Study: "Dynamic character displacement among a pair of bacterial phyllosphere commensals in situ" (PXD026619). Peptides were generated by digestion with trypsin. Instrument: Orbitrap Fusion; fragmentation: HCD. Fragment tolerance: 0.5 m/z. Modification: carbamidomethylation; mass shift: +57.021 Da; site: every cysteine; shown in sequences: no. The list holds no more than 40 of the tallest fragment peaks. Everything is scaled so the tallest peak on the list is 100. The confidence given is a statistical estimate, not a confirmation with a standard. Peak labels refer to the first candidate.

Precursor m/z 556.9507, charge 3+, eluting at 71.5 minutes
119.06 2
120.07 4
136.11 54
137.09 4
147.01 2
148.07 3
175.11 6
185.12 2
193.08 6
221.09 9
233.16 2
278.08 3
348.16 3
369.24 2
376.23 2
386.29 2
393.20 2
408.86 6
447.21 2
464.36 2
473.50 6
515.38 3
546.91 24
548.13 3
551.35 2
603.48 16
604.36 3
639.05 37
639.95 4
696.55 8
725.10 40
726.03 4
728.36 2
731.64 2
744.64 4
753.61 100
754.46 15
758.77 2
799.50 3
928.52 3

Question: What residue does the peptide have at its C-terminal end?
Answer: The residue is arginine (R).

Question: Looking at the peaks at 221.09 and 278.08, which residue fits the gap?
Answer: It works out to 56.99, which fits glycine (G) (residue mass 57.02).

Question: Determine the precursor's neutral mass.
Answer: 1667.830 Da, where the mass equals 3 times (m/z − 1.00728).

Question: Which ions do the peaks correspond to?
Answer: 175.11: y1, 515.38: y4, 408.86: y7^2+, 473.50: y8^2+, 546.91: y9^2+, 603.48: y10^2+, 639.05: y11^2+, 696.55: y12^2+, 725.10: y13^2+, 753.61: y14^2+, 221.09: b2, 278.08: b3, 393.20: b4, 728.36: y6-NH3, 799.50: y7-NH3, 928.52: y8-NH3, 193.08: a2, 120.07: imm(F), 136.11: imm(Y)

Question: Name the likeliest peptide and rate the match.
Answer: YGGDALFEATEAIRR (confidence 99%)

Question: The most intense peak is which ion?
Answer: m/z 753.61 represents y14^2+, namely the last 14 residues (GGDALFEATEAIRR), charge 2+.

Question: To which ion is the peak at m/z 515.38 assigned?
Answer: The signal at m/z 515.38 corresponds to y4, namely the last 4 residues (AIRR), charge 1+.

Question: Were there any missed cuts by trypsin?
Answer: The missed-cleavage count is 1, with no cut after R14.

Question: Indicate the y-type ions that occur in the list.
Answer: y1, y4, y7, y8, y9, y10, y11, y12, y13 and y14.